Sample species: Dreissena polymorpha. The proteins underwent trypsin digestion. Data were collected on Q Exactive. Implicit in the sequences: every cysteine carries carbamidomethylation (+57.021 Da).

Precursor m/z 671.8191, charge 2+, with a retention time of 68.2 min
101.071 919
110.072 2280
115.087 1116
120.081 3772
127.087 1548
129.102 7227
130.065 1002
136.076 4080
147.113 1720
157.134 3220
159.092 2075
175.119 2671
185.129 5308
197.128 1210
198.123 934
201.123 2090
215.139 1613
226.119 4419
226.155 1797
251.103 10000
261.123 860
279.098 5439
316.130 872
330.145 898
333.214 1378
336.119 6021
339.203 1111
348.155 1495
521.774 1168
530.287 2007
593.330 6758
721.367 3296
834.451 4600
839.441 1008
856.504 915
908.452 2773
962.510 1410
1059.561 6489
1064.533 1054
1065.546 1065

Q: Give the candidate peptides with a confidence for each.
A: DYGVWEPYSVK
Chance of being right: 0.99

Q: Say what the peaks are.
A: 147.113 is y1, 333.214 is y3, 593.330 is y5, 908.452 is y7, 1064.533 is y9, 279.098 is b2, 336.119 is b3, 129.102 is y1-H2O, 251.103 is a2, 330.145 is internal PYS-H2O, 348.155 is internal PYS, 136.076 is imm. Y, 159.092 is imm. W
Likely interfering peptide: ALVPQLSTMNIR (2+), giving 175.119 is y1, 185.129 is b2, 721.367 is y6, 834.451 is y7, 962.510 is y8, 1059.561 is y9